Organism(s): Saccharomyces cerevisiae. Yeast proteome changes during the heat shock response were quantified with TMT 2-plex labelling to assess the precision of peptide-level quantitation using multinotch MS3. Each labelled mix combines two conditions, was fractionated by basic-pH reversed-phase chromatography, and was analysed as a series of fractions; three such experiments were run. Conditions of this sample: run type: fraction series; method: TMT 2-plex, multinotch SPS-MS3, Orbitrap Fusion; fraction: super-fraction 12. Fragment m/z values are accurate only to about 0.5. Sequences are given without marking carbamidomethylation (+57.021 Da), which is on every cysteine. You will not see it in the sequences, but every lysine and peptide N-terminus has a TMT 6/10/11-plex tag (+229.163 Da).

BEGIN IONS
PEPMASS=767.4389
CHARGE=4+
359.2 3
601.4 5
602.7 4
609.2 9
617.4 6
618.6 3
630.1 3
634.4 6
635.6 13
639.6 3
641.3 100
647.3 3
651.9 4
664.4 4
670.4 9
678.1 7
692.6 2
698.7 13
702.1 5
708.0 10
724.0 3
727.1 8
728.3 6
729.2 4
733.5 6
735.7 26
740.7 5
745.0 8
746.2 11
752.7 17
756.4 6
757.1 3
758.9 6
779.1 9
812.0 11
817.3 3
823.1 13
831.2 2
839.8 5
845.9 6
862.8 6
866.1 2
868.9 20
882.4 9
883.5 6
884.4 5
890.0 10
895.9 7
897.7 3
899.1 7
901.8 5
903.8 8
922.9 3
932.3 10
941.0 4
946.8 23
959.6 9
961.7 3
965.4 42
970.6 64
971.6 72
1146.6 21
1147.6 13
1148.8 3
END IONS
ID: EIEKYRGNKDSIGGVVTCVVR
Estimated confidence: near certain, 99%
Modifications: only the fixed ones | Mass error: +0.0 ppm | Share of listed intensity explained: 30% | Backbone bonds with an ion: 10 of 20 | Organism: Saccharomyces cerevisiae | Measured neutral mass: 3065.726 Da | Order taken from the database: E1-E3, K4-R6, G7-D10, T17-V19, V20-R21
Interpreted peaks:
  634.4 y5+
  641.3 b10+++
  670.4 b11+++
  708.0 b12+++
  727.1 b13+++
  746.2 b14+++
  779.1 b15+++
  823.1 y18+++
  890.0 y8+
  895.9 y15++
  932.3 b19+++
  946.8 y9+